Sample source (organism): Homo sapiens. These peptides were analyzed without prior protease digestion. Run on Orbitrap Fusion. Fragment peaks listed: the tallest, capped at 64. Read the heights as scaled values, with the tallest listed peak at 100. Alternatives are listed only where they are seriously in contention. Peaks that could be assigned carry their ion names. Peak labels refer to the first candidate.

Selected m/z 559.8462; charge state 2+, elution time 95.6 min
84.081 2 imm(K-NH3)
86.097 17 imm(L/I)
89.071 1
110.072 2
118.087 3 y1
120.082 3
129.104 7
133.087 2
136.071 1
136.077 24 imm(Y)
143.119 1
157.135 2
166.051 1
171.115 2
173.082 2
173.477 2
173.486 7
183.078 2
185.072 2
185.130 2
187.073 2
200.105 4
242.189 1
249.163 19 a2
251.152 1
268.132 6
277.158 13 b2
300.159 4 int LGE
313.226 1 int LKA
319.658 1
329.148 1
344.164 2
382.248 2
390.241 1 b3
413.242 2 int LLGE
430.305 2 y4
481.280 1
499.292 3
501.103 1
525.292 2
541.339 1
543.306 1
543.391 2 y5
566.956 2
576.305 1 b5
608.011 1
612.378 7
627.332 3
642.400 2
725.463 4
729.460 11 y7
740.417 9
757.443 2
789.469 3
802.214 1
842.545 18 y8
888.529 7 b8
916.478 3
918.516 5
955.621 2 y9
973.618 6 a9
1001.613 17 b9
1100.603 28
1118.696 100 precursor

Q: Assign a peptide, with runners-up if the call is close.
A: YLLGELKALV, high, 99%
Probable co-eluting peptide: AQEFFLHLI/2 at m/z 559.31, with b2 200.105, b3 329.148, y3 382.248, y5 642.400, y6 789.469, y7 918.516